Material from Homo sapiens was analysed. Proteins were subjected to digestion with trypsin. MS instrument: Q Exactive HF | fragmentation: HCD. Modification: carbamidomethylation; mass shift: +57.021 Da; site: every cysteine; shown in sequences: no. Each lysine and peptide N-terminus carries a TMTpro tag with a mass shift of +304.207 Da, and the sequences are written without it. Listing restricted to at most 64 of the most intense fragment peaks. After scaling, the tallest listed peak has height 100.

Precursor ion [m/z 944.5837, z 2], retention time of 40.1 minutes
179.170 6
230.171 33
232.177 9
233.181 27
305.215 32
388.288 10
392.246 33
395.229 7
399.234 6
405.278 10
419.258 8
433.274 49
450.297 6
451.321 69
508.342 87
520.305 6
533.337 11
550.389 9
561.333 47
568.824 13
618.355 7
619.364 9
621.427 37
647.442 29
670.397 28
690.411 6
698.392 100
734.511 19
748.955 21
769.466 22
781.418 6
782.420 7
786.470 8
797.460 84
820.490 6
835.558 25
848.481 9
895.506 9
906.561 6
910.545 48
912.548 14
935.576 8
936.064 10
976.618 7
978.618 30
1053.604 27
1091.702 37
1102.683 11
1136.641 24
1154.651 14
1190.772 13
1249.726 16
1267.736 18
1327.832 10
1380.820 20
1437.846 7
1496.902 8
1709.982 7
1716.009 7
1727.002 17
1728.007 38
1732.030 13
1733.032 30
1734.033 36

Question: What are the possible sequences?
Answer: {"QQHVIE[Methyl]TLIGK": 0.90}

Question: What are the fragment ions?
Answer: y1 = 451.321, y2 = 508.342, y3 = 621.427, y4 = 734.511, y5 = 835.558, y6 = 978.618, y7 = 1091.702, y8 = 1190.772, y9 = 1327.832, b1 = 433.274, b2 = 561.333, b3 = 698.392, b4 = 797.460, b5 = 910.545, b6 = 1053.604, b7 = 1154.651, b8 = 1267.736, b9 = 1380.820, b10 = 1437.846, b7-18 = 1136.641, b7-18^2+ = 568.824, b8-18 = 1249.726, a1 = 405.278, a2 = 533.337, a3 = 670.397, a4 = 769.466, prec-18^2+ = 935.576, prec-17^2+ = 936.064, whole tag = 305.215

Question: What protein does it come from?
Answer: T-complex protein 1 subunit epsilon (CCT5, P48643), residues 503 to 513.

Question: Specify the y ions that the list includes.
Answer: y1, y2, y3, y4, y5, y6, y7, y8 and y9.

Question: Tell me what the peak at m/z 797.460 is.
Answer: mz=797.460; ion=b4; description=the first 4 residues (QQHV), charge 1+